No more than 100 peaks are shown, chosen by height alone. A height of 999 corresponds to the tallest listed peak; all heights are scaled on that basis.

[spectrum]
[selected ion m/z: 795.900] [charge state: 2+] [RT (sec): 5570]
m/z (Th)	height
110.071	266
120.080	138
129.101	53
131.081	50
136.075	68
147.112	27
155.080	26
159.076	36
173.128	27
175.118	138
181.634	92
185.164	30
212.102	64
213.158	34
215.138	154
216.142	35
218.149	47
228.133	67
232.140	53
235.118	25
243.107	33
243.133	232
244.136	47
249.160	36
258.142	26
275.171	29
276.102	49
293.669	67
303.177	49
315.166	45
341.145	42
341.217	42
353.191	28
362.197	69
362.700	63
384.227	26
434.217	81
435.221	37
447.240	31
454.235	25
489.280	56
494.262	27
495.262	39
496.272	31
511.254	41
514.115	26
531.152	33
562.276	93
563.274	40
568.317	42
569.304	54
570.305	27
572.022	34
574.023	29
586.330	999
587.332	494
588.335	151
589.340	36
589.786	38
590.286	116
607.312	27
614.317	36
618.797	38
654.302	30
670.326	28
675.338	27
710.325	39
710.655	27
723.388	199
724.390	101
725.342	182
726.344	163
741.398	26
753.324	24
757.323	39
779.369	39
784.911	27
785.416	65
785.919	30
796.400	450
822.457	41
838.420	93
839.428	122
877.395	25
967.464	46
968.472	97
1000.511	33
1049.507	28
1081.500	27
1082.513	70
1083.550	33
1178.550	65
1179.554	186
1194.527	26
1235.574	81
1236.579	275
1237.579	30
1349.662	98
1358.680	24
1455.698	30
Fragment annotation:
| m/z | ion |
|---|---|
| 175.118 | y1 |
| 232.140 | y2 |
| 303.177 | y3 |
| 434.217 | y4 |
| 562.276 | y5 |
| 725.342 | y6 |
| 838.420 | y7 |
| 967.464 | y8 |
| 1081.500 | y9 |
| 1178.550 | y10 |
| 589.786 | y10^2+ |
| 1235.574 | y11 |
| 243.133 | b2 |
| 607.312 | b6-17 |
| 215.138 | a2 |
| 341.145 | int PNE |
| 136.075 | imm Y |
| 216.142 | a2 iso1 |
| 244.136 | b2 iso1 |
| 435.221 | y4 iso1 |
| 726.344 | y6 iso1 |
Peptide call: IELGPNELYQMAGR
Confidence in the match: almost certain
Alternative assignments: none in contention
Modifications: none
Monoisotopic mass: 1589.7872 Da
Intensity explained: 22%
Bond coverage: 12 of 13

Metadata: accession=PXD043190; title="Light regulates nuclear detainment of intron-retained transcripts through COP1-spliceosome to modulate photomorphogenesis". The sample was obtained from Arabidopsis thaliana. Recorded for this sample: genotype: DCS3 overexpression (HA tag); treatment: immunoprecipitation bait DCS3 (HA tag). The peptides result from digestion with trypsin. The instrument was Orbitrap Fusion, and the fragmentation method was HCD.